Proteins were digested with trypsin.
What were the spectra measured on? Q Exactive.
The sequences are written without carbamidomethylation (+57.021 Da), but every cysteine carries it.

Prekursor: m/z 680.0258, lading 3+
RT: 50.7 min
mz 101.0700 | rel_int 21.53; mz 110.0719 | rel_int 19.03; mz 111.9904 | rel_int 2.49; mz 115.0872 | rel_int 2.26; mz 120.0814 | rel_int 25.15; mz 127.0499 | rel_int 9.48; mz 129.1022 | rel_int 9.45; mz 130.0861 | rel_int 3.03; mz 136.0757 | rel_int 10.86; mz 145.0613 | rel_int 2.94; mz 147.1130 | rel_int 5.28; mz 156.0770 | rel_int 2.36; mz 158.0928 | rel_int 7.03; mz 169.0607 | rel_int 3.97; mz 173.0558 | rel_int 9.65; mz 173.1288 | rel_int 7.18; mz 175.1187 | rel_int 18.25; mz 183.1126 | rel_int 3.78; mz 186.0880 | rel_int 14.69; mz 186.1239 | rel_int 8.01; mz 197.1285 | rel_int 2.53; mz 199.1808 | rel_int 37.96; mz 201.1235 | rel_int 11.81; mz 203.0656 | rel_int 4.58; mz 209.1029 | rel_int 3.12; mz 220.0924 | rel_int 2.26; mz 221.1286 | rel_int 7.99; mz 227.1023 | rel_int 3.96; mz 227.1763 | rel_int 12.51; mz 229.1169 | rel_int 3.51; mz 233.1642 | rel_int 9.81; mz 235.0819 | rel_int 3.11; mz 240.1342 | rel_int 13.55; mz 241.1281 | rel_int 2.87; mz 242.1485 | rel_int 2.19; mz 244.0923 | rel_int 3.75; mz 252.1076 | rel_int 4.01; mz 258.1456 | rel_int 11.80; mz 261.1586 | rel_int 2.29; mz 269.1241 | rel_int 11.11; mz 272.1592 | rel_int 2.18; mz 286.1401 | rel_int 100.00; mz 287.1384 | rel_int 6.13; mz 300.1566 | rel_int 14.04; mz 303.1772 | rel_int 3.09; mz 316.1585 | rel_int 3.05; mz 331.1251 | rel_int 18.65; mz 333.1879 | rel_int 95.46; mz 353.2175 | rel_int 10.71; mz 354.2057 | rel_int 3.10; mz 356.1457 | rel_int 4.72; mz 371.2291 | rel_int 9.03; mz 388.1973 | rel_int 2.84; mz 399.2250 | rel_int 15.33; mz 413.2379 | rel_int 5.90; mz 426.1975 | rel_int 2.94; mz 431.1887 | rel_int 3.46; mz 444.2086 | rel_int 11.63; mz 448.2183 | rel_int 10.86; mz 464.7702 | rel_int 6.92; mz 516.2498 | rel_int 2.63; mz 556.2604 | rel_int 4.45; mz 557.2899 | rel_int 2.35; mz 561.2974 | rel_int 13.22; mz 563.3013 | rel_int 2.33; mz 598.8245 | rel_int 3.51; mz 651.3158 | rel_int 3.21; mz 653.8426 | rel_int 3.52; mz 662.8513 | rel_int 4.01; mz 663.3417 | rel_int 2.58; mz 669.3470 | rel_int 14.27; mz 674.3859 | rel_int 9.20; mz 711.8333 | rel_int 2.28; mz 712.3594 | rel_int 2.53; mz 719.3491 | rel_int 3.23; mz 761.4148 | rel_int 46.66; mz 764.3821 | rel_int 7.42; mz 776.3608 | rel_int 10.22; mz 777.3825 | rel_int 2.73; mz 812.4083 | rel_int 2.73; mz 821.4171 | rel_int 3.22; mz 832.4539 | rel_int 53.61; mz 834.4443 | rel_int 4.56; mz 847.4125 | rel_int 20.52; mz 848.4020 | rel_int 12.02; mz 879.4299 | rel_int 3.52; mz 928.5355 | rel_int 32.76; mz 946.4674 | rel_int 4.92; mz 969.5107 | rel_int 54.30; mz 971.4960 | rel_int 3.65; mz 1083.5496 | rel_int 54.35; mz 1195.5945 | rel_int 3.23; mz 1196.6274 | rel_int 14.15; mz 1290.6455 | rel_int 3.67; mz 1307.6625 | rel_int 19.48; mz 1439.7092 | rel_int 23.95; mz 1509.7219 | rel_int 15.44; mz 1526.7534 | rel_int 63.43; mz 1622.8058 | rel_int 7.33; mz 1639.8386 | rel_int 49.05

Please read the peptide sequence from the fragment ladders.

Since the precursor at m/z 680.0258 has charge 3+, its neutral mass is 2037.056 Da.

Series: y; read from: C-terminus; start: water plus a proton (19.018):
y1 175.1187: +156.1009 = R
y3 333.1879: +158.0692 = maybe A + S, or G + T; order not shown
y4 448.2183: +115.0304 = D
y5 561.2974: +113.0791 = L/I
y6 674.3859: +113.0885 = L/I
y7 761.4148: +87.0289 = S
y8 832.4539: +71.0391 = A
y9 969.5107: +137.0568 = H
y10 1083.5496: +114.0389 = N
y11 1196.6274: +113.0778 = L/I
y13 1439.7092: +243.0818 = maybe D + Q, or E + N, or G + W; order not shown
y14 1526.7534: +87.0442 = S
y15 1639.8386: +113.0852 = L/I
Remaining mass between the last y ion and MH+: 398.22 = a stretch that the mass alone does not identify

Starting from a proton (1.007), the b series reads from the N-terminus:
b2 173.0558: +172.0485 = maybe D + G; order not shown
b3 286.1401: +113.0843 = L/I
b4 399.2250: +113.0849 = L/I

That gives <gap 172.0485>LLLS<gap 243.0818>LNHASLLD<gap 158.0692>R; these steps do not settle the rest. L = Leu or Ile.

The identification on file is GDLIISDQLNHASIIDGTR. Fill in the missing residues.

Gap 172.0485 -> GD (172.048)
Gap 243.0818 -> DQ (243.086)
Gap 158.0692 -> GT (158.069)
Whole peptide: calculated 2037.049 Da, measured 2037.056.

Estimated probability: 99%
Fragment matches: y1 = 175.1187, y3 = 333.1879, y4 = 448.2183, y5 = 561.2974, y6 = 674.3859, y7 = 761.4148, y8 = 832.4539, y9 = 969.5107, y10 = 1083.5496, y11 = 1196.6274, y11^2 = 598.8245, y12^2 = 662.8513, y13 = 1439.7092, y14 = 1526.7534, y15 = 1639.8386, b2 = 173.0558, b3 = 286.1401, b4 = 399.2250, y1-17 = 158.0928, y3-17 = 316.1585, y4-17 = 431.1887, y12-17 = 1307.6625, y12-18^2 = 653.8426, y14-17 = 1509.7219, y15-17 = 1622.8058, a2 = 145.0613, a3 = 258.1456, a4 = 371.2291, int. IS-28 = 173.1288, int. IS-18 = 183.1126, int. LI-28 = 199.1808, int. IS = 201.1235, int. SD = 203.0656, int. HA = 209.1029, int. LI = 227.1763, int. DL = 229.1169, int. QL = 242.1485, int. DQ = 244.0923, int. NH = 252.1076, int. ASI = 272.1592, int. SDQ = 331.1251, int. ISDQ = 444.2086, imm Q = 101.0700, imm H = 110.0719